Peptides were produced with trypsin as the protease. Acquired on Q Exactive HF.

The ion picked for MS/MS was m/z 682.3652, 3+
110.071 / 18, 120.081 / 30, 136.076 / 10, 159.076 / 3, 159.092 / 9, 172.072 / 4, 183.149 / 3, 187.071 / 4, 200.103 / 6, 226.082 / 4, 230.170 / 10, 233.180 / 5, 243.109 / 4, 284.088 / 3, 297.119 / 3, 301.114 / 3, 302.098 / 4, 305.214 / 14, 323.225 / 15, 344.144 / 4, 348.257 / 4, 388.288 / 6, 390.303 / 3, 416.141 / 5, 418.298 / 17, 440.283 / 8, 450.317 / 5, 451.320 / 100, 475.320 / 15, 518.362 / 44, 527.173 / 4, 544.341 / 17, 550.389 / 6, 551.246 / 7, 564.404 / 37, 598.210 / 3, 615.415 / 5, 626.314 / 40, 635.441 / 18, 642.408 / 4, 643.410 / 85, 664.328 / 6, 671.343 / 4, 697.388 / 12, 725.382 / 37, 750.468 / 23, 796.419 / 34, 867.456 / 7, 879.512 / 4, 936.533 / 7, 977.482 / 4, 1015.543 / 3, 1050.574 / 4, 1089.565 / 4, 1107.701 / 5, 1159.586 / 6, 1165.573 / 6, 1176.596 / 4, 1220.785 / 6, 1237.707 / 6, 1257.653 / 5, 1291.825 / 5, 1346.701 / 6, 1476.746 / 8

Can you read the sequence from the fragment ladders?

A neutral mass of 2044.074 Da follows from the precursor at m/z 682.3652 with charge 3+.

Stepping through the y ions from the C-terminus, beginning from water plus a proton (19.018):
y1 451.320: +432.302 = K(+304.21)
y2 564.404: +113.084 = L/I
y3 635.441: +71.037 = A
y4 750.468: +115.027 = D
y5 879.512: +129.044 = E
y6 936.533: +57.021 = G
y7 1050.574: +114.041 = N
Gap from the last y ion to MH+: 994.51 = a gap, left open

With a proton (1.007) as the starting point, the b ladder from the N-terminus reads:
b1 418.298: +417.291 = L/I with the terminal +304.21
b2 475.320: +57.022 = G
b3 626.314: +150.994 = C(+47.98)
b4 725.382: +99.068 = V
b5 796.419: +71.037 = A
b6 867.456: +71.037 = A

The complement of y 1050.574 lies 128.06 from b 867.456: Q

Sequence matched: (tmtpro)-LGC(triox)VAAQNGEDAIK(tmtpro) (theoretical mass 2044.076 Da). These steps cannot tell L from I.

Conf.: fairly confident, 90%
Matched peaks: y1 = 451.32, b3 = 626.31, y2 = 564.40, b4 = 725.38, b5 = 796.42, y4 = 750.47, y3 = 635.44, b1 = 418.30, b2 = 475.32, intact tag = 305.21, a4 = 697.39, b6 = 867.46, y6 = 936.53, internal AQ = 200.10, internal NGED = 416.14, y5 = 879.51, internal GE = 187.07, internal NG = 172.07, y7 = 1050.57, internal QN = 243.11, internal GED = 302.10, internal NGE = 301.11, internal GE-CO = 159.08, a1 = 390.30, internal GED-H2O = 284.09